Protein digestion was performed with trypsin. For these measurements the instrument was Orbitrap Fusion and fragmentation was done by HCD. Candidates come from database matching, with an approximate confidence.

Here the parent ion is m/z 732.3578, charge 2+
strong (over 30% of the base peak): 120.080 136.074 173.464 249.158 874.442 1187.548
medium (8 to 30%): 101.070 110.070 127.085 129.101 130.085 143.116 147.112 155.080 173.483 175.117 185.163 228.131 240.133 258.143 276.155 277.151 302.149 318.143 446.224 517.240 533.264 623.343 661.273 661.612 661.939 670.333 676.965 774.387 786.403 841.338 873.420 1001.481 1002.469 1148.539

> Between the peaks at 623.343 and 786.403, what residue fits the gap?
Gap 163.060: tyrosine (Y), residue mass 163.063.

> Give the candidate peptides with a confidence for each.
LYGEQSYTFVEK (secure, 99%)

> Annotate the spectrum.
  147.11 y1
  276.16 y2
  623.34 y5
  786.40 y6
  873.42 y7
  1001.48 y8
  1187.55 y10
  277.15 b2
  129.10 y1-H2O
  130.09 y1-NH3
  258.14 y2-H2O
  661.27 b6-NH3
  249.16 a2
  101.07 Imm-Q
  120.08 Imm-F
  136.07 Imm-Y

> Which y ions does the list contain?
y1, y2, y5, y6, y7, y8 and y10.

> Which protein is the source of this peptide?
Serpin B6 (H4Q32_019823, A0ABQ8LG51), residues 104 to 115 (other genes whose proteins hold it: 1).

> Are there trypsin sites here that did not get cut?
The peptide contains none.